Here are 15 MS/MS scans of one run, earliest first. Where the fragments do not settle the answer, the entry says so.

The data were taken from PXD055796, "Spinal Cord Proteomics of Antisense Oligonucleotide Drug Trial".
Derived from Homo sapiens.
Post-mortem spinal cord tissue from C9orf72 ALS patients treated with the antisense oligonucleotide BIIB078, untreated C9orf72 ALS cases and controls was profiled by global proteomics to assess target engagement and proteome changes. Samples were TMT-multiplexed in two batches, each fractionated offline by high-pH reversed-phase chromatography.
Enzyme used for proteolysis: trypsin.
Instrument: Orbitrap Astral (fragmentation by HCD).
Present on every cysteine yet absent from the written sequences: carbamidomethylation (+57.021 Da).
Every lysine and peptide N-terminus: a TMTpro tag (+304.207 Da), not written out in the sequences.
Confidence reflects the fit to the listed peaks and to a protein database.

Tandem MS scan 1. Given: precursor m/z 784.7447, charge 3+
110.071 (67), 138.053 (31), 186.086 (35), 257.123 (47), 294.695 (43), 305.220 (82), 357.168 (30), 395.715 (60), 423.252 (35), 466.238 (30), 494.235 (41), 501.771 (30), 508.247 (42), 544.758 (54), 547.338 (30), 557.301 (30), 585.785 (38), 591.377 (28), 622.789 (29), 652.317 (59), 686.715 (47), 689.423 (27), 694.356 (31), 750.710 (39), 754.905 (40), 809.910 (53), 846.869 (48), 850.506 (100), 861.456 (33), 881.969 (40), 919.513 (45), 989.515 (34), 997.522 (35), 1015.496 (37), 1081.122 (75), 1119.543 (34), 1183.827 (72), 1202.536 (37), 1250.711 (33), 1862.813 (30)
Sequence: IDQEAEENSLTETHK
Assignment confidence: high
Annotated peaks: {"110.071": "immonium H", "294.695": "y2(2+)", "689.423": "y3", "861.456": "b5", "919.513": "y5", "1119.543": "b7"}

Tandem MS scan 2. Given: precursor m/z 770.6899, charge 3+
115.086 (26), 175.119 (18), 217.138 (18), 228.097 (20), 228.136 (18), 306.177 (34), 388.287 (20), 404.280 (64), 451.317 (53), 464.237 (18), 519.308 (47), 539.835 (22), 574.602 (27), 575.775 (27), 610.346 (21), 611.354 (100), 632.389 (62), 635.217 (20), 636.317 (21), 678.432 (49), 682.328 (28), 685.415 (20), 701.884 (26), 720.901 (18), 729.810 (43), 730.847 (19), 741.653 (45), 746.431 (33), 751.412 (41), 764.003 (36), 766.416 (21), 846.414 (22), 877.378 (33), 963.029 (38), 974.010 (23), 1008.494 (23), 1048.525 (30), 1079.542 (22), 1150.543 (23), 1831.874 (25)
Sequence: VDINCEDM[Oxidation]EDGTCK
Assignment confidence: very high
Annotated peaks: {"306.177": "y2(2+)", "404.280": "b1", "451.317": "y1", "519.308": "b2", "632.389": "b3", "746.431": "b4", "751.412": "y4-H2O"}

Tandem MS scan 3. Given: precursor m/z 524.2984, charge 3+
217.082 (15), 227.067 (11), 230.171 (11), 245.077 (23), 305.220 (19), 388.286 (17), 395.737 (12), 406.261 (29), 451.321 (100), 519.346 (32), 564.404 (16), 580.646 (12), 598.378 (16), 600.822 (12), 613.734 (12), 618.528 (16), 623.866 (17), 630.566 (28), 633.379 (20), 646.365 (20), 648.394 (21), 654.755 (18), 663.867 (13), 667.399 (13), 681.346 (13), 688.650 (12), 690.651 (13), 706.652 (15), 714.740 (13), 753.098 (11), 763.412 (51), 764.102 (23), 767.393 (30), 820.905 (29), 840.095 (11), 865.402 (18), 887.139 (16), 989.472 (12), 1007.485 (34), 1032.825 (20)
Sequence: TIEDEDLK
Assignment confidence: very high
Annotated peaks: {"395.737": "y4-H2O(2+)", "406.261": "b1", "451.321": "y1", "519.346": "b2", "564.404": "y2", "648.394": "b3", "763.412": "b4", "989.472": "b6-H2O", "1007.485": "b6"}

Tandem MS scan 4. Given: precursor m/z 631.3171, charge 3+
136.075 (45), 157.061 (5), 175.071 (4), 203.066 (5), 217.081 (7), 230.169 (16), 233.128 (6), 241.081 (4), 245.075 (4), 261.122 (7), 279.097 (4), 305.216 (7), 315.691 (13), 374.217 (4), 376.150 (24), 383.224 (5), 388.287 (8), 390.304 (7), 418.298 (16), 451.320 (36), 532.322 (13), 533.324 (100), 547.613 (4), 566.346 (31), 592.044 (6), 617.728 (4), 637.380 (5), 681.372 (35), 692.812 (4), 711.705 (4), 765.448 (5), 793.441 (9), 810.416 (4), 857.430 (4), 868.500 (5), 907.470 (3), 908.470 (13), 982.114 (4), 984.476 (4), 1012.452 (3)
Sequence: LDPYDSSEDDK
Assignment confidence: very high
Annotated peaks: {"136.075": "immonium Y", "157.061": "internal SS-H2O", "175.071": "internal SS", "203.066": "internal DS", "217.081": "internal SE", "233.128": "internal PY-CO", "245.075": "internal ED", "261.122": "internal PY", "279.097": "internal YD", "305.216": "cleaved tag", "376.150": "internal DPY", "390.304": "a1", "418.298": "b1", "451.320": "y1", "533.324": "b2", "566.346": "y2", "681.372": "y3", "765.448": "a4", "793.441": "b4", "810.416": "y4", "908.470": "b5", "984.476": "y6"}

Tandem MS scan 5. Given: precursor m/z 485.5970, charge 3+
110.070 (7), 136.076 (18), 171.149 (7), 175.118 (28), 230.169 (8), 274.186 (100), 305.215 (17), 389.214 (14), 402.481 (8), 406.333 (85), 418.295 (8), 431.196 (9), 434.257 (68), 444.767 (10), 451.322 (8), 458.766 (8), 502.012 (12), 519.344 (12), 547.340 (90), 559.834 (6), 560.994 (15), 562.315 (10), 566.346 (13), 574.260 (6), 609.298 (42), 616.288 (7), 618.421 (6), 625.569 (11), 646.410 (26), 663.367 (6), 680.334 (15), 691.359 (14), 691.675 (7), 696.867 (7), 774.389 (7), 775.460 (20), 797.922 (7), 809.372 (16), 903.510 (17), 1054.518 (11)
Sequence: ELVEAGYDVR
Assignment confidence: very high
Annotated peaks: {"136.076": "immonium Y", "175.118": "y1", "274.186": "y2", "305.215": "cleaved tag", "389.214": "y3", "434.257": "b1", "519.344": "a2", "547.340": "b2", "609.298": "y5", "646.410": "b3", "680.334": "y6", "809.372": "y7", "903.510": "b6"}

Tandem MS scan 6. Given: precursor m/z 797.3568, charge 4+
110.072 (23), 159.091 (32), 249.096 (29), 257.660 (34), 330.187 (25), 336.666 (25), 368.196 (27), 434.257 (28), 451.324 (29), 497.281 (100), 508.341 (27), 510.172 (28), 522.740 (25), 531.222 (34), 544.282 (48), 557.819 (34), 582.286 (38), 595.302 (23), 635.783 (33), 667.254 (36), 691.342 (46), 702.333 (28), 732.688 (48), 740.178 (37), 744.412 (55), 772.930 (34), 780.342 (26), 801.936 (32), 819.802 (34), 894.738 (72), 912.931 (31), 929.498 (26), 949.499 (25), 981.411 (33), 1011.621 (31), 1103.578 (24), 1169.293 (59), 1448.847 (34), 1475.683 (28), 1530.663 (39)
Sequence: EAPGAWDCSVENGGCEHACNAIPGAPR
Assignment confidence: low
Annotated peaks: {"110.072": "immonium H", "159.091": "immonium W", "434.257": "b1", "497.281": "y5", "582.286": "y11(2+)"}

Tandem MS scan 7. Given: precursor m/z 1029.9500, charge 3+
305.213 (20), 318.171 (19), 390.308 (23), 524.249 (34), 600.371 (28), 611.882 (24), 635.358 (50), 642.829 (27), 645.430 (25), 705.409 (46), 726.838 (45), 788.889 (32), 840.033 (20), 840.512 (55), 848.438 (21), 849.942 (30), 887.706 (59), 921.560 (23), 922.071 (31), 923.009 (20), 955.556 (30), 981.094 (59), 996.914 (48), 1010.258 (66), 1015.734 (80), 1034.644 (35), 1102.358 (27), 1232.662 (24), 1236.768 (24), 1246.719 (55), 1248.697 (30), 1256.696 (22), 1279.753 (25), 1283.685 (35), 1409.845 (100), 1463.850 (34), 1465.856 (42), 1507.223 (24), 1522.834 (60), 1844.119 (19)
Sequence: LNLLTCQVKPNAEDKK
Assignment confidence: high
Annotated peaks: {"390.308": "a1", "645.430": "b3", "705.409": "y7(2+)", "840.033": "b9(2+)", "921.560": "y8(2+)", "981.094": "b12(2+)", "1246.719": "b8", "1409.845": "y7"}

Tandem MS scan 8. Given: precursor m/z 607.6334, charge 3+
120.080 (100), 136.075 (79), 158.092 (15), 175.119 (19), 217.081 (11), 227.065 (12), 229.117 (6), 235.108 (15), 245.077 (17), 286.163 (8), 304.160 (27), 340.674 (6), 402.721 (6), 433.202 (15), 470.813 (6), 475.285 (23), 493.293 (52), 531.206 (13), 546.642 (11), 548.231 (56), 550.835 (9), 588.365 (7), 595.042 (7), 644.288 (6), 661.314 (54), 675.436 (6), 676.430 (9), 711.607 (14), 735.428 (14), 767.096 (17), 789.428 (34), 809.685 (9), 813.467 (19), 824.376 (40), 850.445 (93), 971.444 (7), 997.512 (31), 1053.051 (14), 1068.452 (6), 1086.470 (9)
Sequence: TSLEDFYLDEER
Assignment confidence: very high
Annotated peaks: {"120.080": "immonium F", "136.075": "immonium Y", "158.092": "y1-NH3", "175.119": "y1", "217.081": "internal ED-CO", "227.065": "internal ED-H2O", "229.117": "internal LD", "245.077": "internal ED", "304.160": "y2", "433.202": "y3", "475.285": "b2-H2O", "493.293": "b2", "531.206": "y4-NH3", "548.231": "y4", "588.365": "b3-H2O", "644.288": "y5-NH3", "661.314": "y5", "824.376": "y6", "850.445": "b5", "971.444": "y7", "997.512": "b6", "1068.452": "y8-H2O", "1086.470": "y8"}

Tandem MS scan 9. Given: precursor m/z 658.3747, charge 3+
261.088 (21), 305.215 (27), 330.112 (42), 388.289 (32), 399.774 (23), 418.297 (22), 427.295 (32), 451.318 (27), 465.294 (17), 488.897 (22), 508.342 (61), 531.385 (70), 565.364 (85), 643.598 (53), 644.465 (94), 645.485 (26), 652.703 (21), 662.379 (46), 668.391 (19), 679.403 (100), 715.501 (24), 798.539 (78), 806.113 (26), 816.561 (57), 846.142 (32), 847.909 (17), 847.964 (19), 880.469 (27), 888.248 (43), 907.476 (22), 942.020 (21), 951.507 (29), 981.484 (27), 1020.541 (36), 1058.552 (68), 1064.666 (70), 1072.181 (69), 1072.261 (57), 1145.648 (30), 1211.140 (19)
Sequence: LLLATMESMNGGK
Assignment confidence: very high
Annotated peaks: {"261.088": "internal ME", "305.215": "cleaved tag", "418.297": "b1", "451.318": "y1", "508.342": "y2", "531.385": "b2", "565.364": "y3", "644.465": "b3", "652.703": "parent-NH3(3+)", "662.379": "y4-NH3", "679.403": "y4", "715.501": "b4", "798.539": "b5-H2O", "1145.648": "b8-H2O"}

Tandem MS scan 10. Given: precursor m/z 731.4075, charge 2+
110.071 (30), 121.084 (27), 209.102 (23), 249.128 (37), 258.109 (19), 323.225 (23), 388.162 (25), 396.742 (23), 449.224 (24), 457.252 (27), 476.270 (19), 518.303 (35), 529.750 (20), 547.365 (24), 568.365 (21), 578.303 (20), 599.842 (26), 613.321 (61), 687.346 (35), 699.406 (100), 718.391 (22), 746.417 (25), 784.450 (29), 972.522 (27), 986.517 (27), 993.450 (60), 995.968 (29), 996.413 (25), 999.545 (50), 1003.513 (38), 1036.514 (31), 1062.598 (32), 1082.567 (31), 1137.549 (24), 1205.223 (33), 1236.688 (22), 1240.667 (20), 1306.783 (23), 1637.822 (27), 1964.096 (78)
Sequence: SFILDFM[Oxidation]LR
Assignment confidence: low
Could also be: SFLLDFM[Oxidation]LR [very low]
Annotated peaks (best match): {"699.406": "parent-CH4SO(2+)", "746.417": "y6-CH4SO"}

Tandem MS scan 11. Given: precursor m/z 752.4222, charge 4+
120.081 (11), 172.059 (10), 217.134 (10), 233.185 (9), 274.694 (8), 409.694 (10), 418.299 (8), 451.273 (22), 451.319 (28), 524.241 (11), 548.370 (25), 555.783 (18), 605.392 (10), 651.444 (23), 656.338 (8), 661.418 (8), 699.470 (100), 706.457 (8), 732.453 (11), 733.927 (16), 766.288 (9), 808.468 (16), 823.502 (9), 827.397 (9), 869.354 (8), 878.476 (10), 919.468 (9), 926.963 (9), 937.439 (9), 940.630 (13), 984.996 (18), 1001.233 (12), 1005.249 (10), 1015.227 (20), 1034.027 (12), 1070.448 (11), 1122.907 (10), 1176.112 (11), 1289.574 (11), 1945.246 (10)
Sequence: LAPLIQVIQDCSHLYHYTVK
Assignment confidence: high
Annotated peaks: {"418.299": "b1", "451.319": "y1", "651.444": "y3", "699.470": "b4", "940.630": "b6", "1034.027": "y14(2+)"}

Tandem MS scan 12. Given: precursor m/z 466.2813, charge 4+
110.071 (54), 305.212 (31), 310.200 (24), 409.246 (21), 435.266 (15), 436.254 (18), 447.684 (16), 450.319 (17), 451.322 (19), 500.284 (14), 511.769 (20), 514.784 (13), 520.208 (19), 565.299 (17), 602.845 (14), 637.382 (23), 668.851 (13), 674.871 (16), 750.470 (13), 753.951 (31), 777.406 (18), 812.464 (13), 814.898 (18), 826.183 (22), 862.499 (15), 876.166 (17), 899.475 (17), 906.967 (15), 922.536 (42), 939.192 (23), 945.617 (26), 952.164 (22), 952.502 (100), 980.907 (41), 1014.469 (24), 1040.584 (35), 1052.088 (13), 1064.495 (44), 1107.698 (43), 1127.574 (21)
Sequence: MELLAHLLGEK
Assignment confidence: very high
Annotated peaks: {"110.071": "immonium H", "305.212": "cleaved tag", "436.254": "b1", "451.322": "y1", "500.284": "b6(2+)", "565.299": "b2", "637.382": "y3", "750.470": "y4", "862.499": "b5"}

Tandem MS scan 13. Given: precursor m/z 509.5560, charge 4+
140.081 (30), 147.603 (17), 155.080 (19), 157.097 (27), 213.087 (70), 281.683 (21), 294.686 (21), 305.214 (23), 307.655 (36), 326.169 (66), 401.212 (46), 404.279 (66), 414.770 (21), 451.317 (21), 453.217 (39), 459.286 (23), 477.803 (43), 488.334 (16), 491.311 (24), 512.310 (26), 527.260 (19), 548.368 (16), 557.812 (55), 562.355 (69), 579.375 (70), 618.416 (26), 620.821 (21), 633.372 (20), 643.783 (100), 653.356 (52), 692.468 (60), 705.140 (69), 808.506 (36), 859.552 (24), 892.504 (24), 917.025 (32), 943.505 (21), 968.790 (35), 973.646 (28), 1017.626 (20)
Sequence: VSPPGVLCLPVLNIPR
Assignment confidence: low
Annotated peaks: {"305.214": "cleaved tag", "404.279": "b1", "491.311": "b2", "808.506": "y7"}

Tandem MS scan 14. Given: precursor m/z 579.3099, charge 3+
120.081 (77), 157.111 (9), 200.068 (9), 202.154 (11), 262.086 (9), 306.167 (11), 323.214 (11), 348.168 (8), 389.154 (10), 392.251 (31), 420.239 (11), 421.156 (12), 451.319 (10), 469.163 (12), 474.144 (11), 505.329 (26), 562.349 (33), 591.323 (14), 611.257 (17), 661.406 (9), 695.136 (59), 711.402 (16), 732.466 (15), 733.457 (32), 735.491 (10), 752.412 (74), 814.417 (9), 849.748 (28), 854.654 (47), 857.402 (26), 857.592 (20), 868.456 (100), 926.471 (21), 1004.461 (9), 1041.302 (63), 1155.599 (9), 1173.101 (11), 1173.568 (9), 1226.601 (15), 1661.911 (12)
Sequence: SIINFFVECFR
Assignment confidence: very high
Annotated peaks: {"120.081": "immonium F", "392.251": "b1", "505.329": "b2", "611.257": "y4", "732.466": "b4", "857.402": "y6", "1004.461": "y7"}

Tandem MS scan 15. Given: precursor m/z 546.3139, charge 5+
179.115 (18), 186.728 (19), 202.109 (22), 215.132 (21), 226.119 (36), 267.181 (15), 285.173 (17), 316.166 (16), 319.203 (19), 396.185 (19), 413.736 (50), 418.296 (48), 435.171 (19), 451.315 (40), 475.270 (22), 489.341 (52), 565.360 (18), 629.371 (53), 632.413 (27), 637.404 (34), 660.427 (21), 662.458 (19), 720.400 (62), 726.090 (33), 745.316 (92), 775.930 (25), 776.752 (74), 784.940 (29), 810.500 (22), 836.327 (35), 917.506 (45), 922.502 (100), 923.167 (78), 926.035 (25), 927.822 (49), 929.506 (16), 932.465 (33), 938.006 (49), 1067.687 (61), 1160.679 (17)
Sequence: LAACVNLIPQITSIYEWK
Assignment confidence: high
Annotated peaks: {"319.203": "y2(2+)", "418.296": "b1", "451.315": "y1", "489.341": "b2", "637.404": "y2", "720.400": "b4", "775.930": "y10-H2O(2+)", "784.940": "y10(2+)", "929.506": "y4"}